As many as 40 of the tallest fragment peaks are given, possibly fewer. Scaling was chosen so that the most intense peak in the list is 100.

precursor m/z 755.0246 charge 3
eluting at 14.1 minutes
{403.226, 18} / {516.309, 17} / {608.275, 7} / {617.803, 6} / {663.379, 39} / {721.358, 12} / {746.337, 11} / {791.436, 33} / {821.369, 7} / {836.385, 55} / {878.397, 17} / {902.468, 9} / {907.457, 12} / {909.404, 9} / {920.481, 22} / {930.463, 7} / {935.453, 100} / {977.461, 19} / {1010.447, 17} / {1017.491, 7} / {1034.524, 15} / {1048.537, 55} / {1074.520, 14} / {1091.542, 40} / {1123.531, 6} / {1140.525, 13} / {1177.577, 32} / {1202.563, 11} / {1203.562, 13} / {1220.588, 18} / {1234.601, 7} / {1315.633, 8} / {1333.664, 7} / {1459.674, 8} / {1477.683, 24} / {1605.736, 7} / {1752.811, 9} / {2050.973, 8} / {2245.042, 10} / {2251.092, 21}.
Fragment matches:
* 977.461 = b9
* 1010.447 = y9
* 878.397 = b8
* 1140.525 = b10
* 746.337 = y7
* 909.404 = y8
* 821.369 = b7
* 1605.736 = y14
* 1123.531 = y10
Interpretation: RTVDEGYGVYLTYNLDGGDR
Match confidence: very likely, 90%
PTMs: none; Formula: C98H147N27O35; Precursor error: -1.5 ppm; Intensity explained: 14%; Cleavages seen: 8 of 19; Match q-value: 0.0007; Observed mass: 2262.052 Da; Order not shown by the fragments: R1-G6, N14-R20

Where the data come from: The proteins had been digested by trypsin. Fragmentation was carried out by CID, with timsTOF Pro as the instrument.